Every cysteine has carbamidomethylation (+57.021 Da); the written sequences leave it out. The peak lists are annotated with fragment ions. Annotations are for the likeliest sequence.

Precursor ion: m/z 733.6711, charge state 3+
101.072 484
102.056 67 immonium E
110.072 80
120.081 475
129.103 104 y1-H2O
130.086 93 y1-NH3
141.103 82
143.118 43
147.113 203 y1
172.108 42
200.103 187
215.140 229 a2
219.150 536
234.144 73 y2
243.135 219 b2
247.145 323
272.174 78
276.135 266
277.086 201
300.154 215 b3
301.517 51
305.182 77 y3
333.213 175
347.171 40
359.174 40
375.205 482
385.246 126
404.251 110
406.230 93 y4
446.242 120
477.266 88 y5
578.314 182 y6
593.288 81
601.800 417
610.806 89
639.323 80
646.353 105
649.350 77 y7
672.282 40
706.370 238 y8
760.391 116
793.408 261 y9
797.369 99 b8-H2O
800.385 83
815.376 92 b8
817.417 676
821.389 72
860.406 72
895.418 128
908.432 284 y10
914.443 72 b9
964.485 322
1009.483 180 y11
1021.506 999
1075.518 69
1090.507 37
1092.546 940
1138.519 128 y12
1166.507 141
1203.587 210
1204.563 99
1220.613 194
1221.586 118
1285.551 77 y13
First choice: LEGIEGDTVM[+15.9949]ETDSGATATASK
Match confidence: confident, 99%
Modified residues: oxidation on M10
Molecular formula: C88H147N23O40S
Precursor mass error: +0.8 ppm
Share of listed intensity explained: 26%
Precursor neutral mass: 2197.991 Da
Another precursor seems to contribute: VFQAGFGNNQASVK, 2+, precursor 733.87. Ions: b2 247.145, y3 333.213, y4 404.251, b4 446.242, y6 646.353, y7 760.391, y8 817.417, b8 821.389, y9 964.485, y10 1021.506, y11 1092.546

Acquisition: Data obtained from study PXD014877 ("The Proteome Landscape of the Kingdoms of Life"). Conditions of this sample: organism: Gallus gallus; fraction: high-pH fraction 7. The digest was prepared with trypsin. These are HCD spectra acquired on Q Exactive.